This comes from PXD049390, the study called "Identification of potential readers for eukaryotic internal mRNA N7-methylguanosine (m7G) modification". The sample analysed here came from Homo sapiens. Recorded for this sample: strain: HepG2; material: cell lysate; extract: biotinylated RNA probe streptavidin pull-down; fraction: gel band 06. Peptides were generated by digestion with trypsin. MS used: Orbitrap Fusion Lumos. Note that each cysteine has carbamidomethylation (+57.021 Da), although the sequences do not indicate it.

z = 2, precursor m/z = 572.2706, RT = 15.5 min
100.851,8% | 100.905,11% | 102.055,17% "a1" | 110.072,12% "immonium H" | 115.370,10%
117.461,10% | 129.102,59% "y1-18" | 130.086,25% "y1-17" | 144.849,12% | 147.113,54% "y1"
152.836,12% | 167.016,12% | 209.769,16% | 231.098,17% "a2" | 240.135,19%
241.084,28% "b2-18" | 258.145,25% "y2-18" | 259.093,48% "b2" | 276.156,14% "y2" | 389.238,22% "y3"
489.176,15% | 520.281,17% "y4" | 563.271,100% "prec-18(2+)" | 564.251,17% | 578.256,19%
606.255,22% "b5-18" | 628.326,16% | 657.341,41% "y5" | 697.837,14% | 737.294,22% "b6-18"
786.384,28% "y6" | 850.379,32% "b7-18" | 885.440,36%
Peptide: EEVEHMIQ[+0.9840]K (confidence 0.99)
Mods: deamidation on Q8
Chemical formula: C48H78N12O18S
Calculated mass: 1142.5278 Da
Explained intensity: 72%
Cleavages seen: 7 of 8
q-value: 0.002
Protein's organism: Homo sapiens
Measured neutral mass: 1142.527 Da
Order not shown by the fragments: none